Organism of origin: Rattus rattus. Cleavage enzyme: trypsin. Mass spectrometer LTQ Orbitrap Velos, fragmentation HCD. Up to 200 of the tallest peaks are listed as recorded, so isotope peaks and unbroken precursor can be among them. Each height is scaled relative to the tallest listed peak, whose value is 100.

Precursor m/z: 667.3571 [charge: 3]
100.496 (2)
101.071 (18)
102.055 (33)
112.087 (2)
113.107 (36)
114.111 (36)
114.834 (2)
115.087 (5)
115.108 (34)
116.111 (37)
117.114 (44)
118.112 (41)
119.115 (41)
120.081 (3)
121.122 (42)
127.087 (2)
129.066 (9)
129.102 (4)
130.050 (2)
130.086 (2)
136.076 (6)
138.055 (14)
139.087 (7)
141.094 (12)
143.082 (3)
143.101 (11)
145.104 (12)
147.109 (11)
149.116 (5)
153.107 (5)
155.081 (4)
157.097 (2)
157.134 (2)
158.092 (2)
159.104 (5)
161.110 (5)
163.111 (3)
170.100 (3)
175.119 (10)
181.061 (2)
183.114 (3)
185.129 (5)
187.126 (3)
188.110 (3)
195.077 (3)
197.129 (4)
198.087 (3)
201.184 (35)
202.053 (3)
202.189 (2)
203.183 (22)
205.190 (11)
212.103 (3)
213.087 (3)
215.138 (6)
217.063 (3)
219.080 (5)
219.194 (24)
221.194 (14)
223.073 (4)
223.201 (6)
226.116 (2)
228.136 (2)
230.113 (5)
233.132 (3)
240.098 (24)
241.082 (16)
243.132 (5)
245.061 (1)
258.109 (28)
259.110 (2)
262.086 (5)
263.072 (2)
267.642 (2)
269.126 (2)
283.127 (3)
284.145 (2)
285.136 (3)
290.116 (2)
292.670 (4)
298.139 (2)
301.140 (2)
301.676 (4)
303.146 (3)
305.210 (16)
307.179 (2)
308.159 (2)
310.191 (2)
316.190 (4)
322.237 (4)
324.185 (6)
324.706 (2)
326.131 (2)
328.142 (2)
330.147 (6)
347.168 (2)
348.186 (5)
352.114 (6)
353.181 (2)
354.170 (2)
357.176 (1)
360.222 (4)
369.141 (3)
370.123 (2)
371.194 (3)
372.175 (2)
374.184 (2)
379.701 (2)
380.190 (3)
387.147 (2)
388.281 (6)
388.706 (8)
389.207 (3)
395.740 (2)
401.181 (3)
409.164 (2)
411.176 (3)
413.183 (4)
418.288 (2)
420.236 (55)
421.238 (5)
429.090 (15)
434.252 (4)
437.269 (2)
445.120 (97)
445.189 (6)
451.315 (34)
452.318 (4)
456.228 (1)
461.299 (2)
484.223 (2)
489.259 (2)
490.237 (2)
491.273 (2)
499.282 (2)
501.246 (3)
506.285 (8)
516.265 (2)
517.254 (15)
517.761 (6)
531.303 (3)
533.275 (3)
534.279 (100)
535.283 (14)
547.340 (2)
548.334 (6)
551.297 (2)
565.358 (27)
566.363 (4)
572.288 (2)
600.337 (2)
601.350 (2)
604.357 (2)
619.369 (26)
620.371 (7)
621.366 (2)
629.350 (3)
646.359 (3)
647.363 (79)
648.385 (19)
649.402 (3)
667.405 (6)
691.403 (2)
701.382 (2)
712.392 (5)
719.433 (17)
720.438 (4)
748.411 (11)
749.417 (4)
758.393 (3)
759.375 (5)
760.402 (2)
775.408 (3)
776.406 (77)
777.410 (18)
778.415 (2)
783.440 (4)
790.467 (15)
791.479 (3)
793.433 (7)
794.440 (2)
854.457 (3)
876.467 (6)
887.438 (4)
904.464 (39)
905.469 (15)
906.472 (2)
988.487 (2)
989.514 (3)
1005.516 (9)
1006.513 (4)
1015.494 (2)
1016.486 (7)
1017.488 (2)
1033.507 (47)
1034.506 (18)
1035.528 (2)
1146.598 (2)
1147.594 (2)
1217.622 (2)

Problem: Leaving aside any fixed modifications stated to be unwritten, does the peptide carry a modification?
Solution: Yes, namely an iTRAQ 8-plex tag on the N-terminus, oxidation on M10 and an iTRAQ 8-plex tag on K12.

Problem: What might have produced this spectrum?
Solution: (+304.21)-DNLEQEIAAM(+15.99)NK(+304.21) [firm, 99%]

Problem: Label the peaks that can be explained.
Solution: 534.279 b2; 647.363 b3; 776.406 b4; 420.236 b1; 1033.507 b6; 117.114 reporter; 121.122 reporter; 118.112 reporter; 119.115 reporter; 904.464 b5; 116.111 reporter; 114.111 reporter; 113.107 reporter; 451.315 y1; 115.108 reporter; 102.055 imm E; 258.109 int EQ; 565.358 y2; 619.369 a3; 240.098 int EQ-H2O; 648.385 y3-CH4SO; 1034.506 b6 isotope; 101.071 imm Q; 777.410 b4 isotope; 719.433 y4-CH4SO; 305.210 tag ion; 905.469 b5 isotope; 790.467 y5-CH4SO; 517.254 b2-NH3; 535.283 b2 isotope; 748.411 a4; 1005.516 a6; 506.285 a2; 1016.486 b6-NH3; 620.371 a3 isotope; 548.334 y2-NH3; 876.467 a5; 215.138 int LE-CO; 712.392 y3; 348.186 y3-NH3^2; 230.113 int EQ-CO; 759.375 b4-NH3; 262.086 int M(+15.99)N; 219.080 int AM(+15.99); 421.238 b1 isotope; 185.129 int IA; 115.087 int AA-CO; 243.132 int LE; 720.438 y4-CH4SO isotope; 1006.513 a6 isotope; 566.363 y2 isotope; 749.417 a4 isotope; 452.318 y1 isotope; 887.438 b5-NH3; 369.141 int EQE-H2O; 791.479 y5-CH4SO isotope; 371.194 int LEQ; 854.457 y5; 629.350 b3-H2O; 758.393 b4-H2O; 143.082 int AA; 157.134 int IA-CO; 353.181 int LEQ-H2O; 778.415 b4 2nd isotope; 259.110 int EQ isotope; 1146.598 b7; 387.147 int EQE; 1015.494 b6-H2O; 1017.488 b6-NH3 isotope; 1217.622 b8; 290.116 int AAM(+15.99); 547.340 y2-H2O; 228.136 int NL; 516.265 b2-H2O; 621.366 a3 2nd isotope; 1147.594 b7 isotope; 906.472 b5 2nd isotope; 357.176 int NLE

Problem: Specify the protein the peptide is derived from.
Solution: Mitofusin-2 (Mfn2, Q8R500, Rattus norvegicus), residues 708 to 719.

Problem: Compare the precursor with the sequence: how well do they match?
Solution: That is an error of -0.5 ppm, since the calculated m/z is 667.3575.

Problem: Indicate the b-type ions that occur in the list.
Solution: b1, b2, b3, b4, b5, b6, b7 and b8.